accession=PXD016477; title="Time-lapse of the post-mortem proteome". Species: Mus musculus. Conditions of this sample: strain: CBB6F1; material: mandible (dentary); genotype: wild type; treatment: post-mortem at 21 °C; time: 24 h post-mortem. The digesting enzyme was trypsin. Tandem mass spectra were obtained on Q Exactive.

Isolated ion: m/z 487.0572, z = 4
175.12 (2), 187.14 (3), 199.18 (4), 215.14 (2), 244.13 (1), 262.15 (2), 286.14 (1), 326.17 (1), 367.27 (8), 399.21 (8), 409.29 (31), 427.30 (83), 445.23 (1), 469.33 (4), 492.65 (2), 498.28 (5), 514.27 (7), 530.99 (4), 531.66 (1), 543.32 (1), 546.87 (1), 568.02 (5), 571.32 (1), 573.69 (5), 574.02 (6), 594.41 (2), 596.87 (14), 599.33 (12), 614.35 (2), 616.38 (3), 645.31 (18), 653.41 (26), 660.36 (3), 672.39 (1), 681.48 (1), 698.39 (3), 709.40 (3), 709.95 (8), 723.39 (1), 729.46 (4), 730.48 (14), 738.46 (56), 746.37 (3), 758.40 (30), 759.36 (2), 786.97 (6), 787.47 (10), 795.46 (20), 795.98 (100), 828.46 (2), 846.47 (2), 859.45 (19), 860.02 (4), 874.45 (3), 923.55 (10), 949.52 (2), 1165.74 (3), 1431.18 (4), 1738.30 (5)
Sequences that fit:
* LIKDGLIIRKPVTVHSR (0.99)
Mods: none | Formula: C88H157N27O22 | Monoisotopic mass: 1944.1996 Da | Precursor error: +0.0 ppm | Backbone bonds with an ion: 13 of 16 | From protein: Large ribosomal subunit protein eL19 (Rpl19, P84099) | Species: Mus musculus
Peak annotations:
175.12,y1
199.18,a2
244.13,KD internal
262.15,y2
286.14,DGL internal
399.21,y3
492.65,y13+++
498.28,y4
530.99,y14+++
573.69,y15+++
574.02,y15+++ iso1
596.87,y10++
599.33,y5
653.41,y11++
698.39,y6
709.95,y12++
729.46,y13-H2O++
738.46,y13++
786.97,y14-H2O++
787.47,y14-NH3++
795.98,y14++
860.02,y15++
923.55,y8